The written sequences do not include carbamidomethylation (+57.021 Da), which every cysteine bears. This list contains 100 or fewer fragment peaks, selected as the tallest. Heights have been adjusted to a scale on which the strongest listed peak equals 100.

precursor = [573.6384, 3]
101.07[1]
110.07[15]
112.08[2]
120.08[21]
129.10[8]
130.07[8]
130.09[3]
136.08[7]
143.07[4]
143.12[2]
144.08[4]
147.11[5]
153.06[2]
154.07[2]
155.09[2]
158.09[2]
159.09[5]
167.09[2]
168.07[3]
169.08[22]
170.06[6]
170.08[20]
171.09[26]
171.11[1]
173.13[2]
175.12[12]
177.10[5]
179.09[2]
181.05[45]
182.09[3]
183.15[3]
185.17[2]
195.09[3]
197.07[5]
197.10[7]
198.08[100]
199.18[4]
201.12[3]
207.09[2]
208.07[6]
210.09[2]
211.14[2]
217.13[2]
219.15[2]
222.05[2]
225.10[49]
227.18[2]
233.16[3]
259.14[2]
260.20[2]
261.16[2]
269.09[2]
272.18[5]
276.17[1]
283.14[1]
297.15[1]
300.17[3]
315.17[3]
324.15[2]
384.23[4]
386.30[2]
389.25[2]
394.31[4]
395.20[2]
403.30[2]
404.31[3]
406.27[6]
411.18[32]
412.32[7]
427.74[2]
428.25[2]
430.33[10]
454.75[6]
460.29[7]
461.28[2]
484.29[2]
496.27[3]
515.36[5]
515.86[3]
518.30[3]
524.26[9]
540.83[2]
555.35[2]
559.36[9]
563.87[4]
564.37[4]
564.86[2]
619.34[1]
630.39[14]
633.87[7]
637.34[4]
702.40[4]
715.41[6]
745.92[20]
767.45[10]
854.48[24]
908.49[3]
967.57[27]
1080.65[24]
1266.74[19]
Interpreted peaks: 175.12 y1 +R; 276.17 y2 +T; 389.25 y3 +L; 460.29 y4 +A; 559.36 y5 +V; 630.39 y6 +A; 767.45 y7 +H; 384.23 y7^2; 854.48 y8 +S; 427.74 y8^2; 967.57 y9 +L; 484.29 y9^2; 1080.65 y10 +I; 540.83 y10^2; 1266.74 y11 +W; 633.87 y11^2; 702.40 y12^2 +H; 745.92 y13^2 +S; 158.09 y1-17; 259.14 y2-17; 411.18 SHW internal; 524.26 SHWI internal; 110.07 Imm-H; 159.09 Imm-W
Putative peptide: (ac)-WSHWILSHAVALTR
How sure: 90%
Modified residues: acetylation on the N-terminus | Error: -6.9 ppm | Share of listed intensity explained: 34% | Cleavages seen: 13 of 13 | Taxon: Homo sapiens | Measured neutral mass: 1717.893 Da | Residues whose order the peaks leave open: none

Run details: Derived from Homo sapiens. Sample details: material: liver tissue; method: LC-MS/MS, Q Exactive HF. The enzyme used for digestion was trypsin. The fragmentation method was HCD.